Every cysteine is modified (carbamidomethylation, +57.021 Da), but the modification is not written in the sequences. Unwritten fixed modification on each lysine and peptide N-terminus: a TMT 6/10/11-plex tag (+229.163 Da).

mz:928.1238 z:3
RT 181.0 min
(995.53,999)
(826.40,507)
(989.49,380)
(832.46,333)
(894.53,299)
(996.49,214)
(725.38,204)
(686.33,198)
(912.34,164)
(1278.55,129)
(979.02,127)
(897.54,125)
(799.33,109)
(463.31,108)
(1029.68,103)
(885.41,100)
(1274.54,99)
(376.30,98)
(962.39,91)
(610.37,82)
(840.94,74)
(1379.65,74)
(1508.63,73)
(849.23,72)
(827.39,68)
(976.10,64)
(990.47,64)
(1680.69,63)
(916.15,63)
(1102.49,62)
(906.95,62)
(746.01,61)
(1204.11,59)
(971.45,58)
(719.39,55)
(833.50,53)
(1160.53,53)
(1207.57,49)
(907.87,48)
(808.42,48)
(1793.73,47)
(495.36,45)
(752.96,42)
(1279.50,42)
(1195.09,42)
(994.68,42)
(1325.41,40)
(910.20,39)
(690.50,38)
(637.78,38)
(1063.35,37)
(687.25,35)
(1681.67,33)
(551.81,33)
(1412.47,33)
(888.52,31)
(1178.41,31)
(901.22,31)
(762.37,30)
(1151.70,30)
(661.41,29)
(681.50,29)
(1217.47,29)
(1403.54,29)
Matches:
1. FNLDLYPDATEGDLYTDM(ox)SK, probability 0.99
PTMs: oxidation on M18 | Molecular formula: C118[13C]8H190N24[15N]2O42S | Monoisotopic mass: 2781.3461 Da | Matched intensity: 81% | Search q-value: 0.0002 | From protein: Intermembrane lipid transfer protein VPS13C (VPS13C, Q709C8) | Location: 1157-1176 | Precursor neutral mass: 2781.350 Da | Residues whose order the peaks leave open: F1-D4, P7-D8
Fragment assignments:
(995.53,999) b6+
(826.40,507) y5+
(989.49,380) y6+
(832.46,333) b5+
(894.53,299) y14++
(996.49,214) b6+ isotope
(725.38,204) y4+
(686.33,198) ?
(912.34,164) ?
(1278.55,129) b9+
(979.02,127) b15++
(897.54,125) b14++
(799.33,109) ?
(463.31,108) y2+
(1029.68,103) b16++
(885.41,100) y14-H2O++
(1274.54,99) y9+
(376.30,98) y1+
(962.39,91) ?
(610.37,82) y3+
(840.94,74) b13++
(1379.65,74) b10+
(1508.63,73) b11+
(849.23,72) ?
(827.39,68) y5+ isotope
(976.10,64) y15++
(990.47,64) y6+ isotope
(1680.69,63) b13+
(916.15,63) ?
(1102.49,62) y7+
(906.95,62) ?
(746.01,61) b11-H2O++
(1204.11,59) ?
(971.45,58) y6-H2O+
(719.39,55) b4+
(833.50,53) b5+ isotope
(1160.53,53) b18++
(1207.57,49) b8+
(907.87,48) ?
(808.42,48) y5-H2O+
(1793.73,47) b14+
(495.36,45) y6++
(752.96,42) y11++
(1279.50,42) b9+ isotope
(1195.09,42) ?
(994.68,42) ?
(1325.41,40) ?
(910.20,39) ?
(690.50,38) b10++
(637.78,38) y9++
(1063.35,37) ?
(687.25,35) ?
(1681.67,33) b13+ isotope
(551.81,33) y7++
(1412.47,33) ?
(888.52,31) b14-H2O++
(1178.41,31) ?
(901.22,31) ?
(762.37,30) ?
(1151.70,30) b18-H2O++
(661.41,29) ?
(681.50,29) b10-H2O++
(1217.47,29) y8+
(1403.54,29) y10+

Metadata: Sample origin: Homo sapiens. Enzymatic digestion was performed using trypsin. These are CID spectra acquired on Orbitrap Fusion Lumos. Expect fragment mass errors of up to 0.5 m/z.